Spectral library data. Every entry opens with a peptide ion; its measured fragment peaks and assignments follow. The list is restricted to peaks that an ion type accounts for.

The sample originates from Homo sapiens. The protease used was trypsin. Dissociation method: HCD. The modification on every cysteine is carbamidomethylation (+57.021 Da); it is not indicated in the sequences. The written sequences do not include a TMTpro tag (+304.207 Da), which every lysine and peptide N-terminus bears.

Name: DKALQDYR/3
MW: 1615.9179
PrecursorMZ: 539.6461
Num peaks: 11
136.075 23 immonium Y
158.092 11 y1-NH3
175.119 44 y1
305.214 21 tag ion
321.155 10 y2-NH3
338.182 100 y2
392.246 6 a1
420.240 6 b1
462.294 4 b3++
599.346 4 y7++
640.377 39 b6++
Est. probability: 98%

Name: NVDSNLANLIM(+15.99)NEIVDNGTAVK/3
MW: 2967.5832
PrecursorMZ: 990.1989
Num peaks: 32
228.134 7 NL internal
244.092 9 NE internal
262.085 23 M(+15.99)N internal
299.170 9 NLA internal
305.214 17 tag ion
341.217 5 NLI internal
375.170 6 IM(+15.99)N internal
391.126 26 M(+15.99)NE internal
419.257 14 b1
451.318 100 y1
504.211 20 IM(+15.99)NE internal
518.325 21 b2
550.387 42 y2
621.423 34 y3
633.350 35 b3
720.383 13 b4
722.469 17 y4
779.492 24 y5
806.428 6 a5
816.413 9 b5-H2O
834.425 92 b5
893.537 19 y6
919.515 11 a6
947.507 32 b6
1008.560 33 y7
1018.548 40 b7
1107.628 21 y8
1115.560 8 b8-NH3
1132.588 48 b8
1220.713 7 y9
1245.672 47 b9
1358.755 29 b10
Est. probability: 99%